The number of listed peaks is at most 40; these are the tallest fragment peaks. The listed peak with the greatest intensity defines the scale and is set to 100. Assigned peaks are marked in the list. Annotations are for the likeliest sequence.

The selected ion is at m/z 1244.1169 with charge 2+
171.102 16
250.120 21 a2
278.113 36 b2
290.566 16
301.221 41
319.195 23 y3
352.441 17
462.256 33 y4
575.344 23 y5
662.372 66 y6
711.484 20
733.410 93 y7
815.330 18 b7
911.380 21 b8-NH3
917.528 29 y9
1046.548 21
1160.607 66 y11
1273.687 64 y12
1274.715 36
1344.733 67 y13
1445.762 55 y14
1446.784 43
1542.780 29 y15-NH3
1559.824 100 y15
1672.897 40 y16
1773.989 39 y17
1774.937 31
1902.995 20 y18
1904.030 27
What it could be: {"NYSGYETLNTALNEAIASLE(+14.02)TAK": "fairly confident"}
Modified residues: methylation on E20
Chemical formula: C108H171N27O40
Precursor mass error: +0.6 ppm
Share of listed intensity explained: 76%
Backbone bonds with an ion: 15 of 22
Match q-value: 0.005
Protein's organism: Segatella baroniae
Measured neutral mass: 2486.219 Da

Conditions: Source species: Segatella baroniae B14. Experimental condition: strain: B14; material: cells; medium: M2-B. Protein digestion was performed with trypsin. For these measurements the instrument was Q Exactive HF and fragmentation was done by HCD.